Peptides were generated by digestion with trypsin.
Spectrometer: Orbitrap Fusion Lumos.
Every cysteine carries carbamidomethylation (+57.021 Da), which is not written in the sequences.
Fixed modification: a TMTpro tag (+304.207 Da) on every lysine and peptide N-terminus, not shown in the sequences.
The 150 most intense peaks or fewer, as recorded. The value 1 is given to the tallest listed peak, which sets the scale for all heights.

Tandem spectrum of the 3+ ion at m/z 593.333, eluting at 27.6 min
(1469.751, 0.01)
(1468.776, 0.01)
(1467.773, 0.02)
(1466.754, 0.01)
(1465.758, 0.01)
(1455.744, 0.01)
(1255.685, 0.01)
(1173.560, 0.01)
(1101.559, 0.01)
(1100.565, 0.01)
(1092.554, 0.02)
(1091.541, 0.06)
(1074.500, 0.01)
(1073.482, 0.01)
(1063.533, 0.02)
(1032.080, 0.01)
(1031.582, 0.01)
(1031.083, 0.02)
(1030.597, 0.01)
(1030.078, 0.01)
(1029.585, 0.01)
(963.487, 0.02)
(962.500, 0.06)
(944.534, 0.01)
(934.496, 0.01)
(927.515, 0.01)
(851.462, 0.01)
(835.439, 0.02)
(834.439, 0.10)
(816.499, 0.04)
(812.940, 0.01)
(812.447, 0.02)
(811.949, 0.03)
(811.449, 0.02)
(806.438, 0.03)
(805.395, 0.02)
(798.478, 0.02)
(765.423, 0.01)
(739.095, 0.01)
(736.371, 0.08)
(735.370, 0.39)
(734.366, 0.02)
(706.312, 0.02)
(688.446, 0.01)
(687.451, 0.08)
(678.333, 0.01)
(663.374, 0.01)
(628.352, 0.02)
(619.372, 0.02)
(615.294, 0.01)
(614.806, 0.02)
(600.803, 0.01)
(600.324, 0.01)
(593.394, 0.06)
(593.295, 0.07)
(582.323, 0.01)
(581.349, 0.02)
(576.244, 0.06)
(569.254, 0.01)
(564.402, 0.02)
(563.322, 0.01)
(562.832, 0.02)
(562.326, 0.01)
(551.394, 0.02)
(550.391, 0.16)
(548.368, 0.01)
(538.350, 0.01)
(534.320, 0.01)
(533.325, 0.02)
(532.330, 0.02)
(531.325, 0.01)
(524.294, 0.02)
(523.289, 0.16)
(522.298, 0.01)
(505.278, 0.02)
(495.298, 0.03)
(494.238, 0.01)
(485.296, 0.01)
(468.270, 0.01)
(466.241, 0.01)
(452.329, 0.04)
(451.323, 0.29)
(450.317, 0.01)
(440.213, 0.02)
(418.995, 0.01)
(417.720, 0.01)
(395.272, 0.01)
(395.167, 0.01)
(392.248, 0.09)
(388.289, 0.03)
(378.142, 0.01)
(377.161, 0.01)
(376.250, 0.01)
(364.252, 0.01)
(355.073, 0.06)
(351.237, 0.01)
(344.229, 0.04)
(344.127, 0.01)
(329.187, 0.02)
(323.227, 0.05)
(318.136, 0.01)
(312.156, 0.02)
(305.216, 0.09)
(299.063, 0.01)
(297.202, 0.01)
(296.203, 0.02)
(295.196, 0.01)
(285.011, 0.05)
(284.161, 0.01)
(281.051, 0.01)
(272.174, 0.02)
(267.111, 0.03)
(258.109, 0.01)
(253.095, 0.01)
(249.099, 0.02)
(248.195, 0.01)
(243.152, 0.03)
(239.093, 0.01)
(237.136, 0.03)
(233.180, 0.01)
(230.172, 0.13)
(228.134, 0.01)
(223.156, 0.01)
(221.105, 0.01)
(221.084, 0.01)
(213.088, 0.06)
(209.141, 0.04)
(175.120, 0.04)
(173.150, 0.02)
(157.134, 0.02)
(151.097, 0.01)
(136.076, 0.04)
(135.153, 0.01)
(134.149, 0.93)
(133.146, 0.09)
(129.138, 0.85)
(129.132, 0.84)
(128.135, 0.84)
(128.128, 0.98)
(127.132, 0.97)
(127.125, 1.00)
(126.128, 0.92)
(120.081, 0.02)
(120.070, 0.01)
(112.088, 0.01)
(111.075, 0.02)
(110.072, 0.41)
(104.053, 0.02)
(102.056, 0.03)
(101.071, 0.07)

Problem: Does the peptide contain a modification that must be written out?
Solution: No modification to report.

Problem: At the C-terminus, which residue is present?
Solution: K, that is, lysine.

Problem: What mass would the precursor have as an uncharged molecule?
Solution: The calculation (m/z − 1.00728) × 3 returns 1776.977 Da.

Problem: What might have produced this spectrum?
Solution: MSYLYDHLK (85%)

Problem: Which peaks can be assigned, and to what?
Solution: 104.053: imm. M | 110.072: imm. H | 111.075: imm. H isotope | 126.128: reporter | 127.125: reporter | 127.132: reporter | 128.128: reporter | 128.135: reporter | 129.132: reporter | 129.138: reporter | 133.146: reporter | 134.149: reporter | 135.153: reporter | 136.076: imm. Y | 305.216: cleaved tag | 351.237: y3^2+ | 451.323: y1 | 452.329: y1 isotope | 495.298: a2 | 505.278: b2-H2O | 523.289: b2 | 524.294: b2 isotope | 564.402: y2 | 628.352: y7^2+ | 798.478: y4-H2O | 816.499: y4 | 962.500: b5 | 1255.685: y7